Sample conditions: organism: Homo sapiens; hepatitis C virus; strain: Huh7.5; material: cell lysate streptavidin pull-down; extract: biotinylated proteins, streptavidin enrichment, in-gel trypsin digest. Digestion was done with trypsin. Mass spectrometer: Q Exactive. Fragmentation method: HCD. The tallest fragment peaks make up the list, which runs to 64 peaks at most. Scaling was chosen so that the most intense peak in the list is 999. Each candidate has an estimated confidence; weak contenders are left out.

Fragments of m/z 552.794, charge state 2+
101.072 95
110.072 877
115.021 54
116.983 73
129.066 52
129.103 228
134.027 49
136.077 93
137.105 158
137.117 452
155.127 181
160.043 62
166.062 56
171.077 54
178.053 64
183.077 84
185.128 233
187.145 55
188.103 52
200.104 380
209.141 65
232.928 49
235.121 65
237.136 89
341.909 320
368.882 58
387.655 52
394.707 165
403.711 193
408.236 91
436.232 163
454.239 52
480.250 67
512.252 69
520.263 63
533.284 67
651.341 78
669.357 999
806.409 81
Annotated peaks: {"y1 +R[Label:13C(6)15N(4)]": 185.13, "y6": 669.36, "b2 +AQ": 200.10, "b4 +VH": 436.23, "b5 +P": 533.28, "b8 +SSV": 806.41, "b8²⁺": 403.71, "y6-H2O": 651.34, "b2-NH3": 183.08, "b8-H2O²⁺": 394.71, "a4": 408.24, "int(VH-CO)": 209.14, "int(HP)": 235.12, "int(VH)": 237.14, "imm. Q": 101.07, "imm. H": 110.07}
Sequences that fit:
#1 AQVHPSSVNR[Label:13C(6)15N(4)] (prob. 99%)
Molecular formula: C39[13C]6H75N13[15N]4O15
Monoisotopic mass: 1103.5711 Da
Intensity explained: 61%
Bond coverage: 5 of 9
Protein: ATP-dependent RNA helicase DHX29 (DHX29, Q7Z478)
Residues: 1254-1263
Order not shown by the fragments: A1-Q2, V3-H4, S6-V8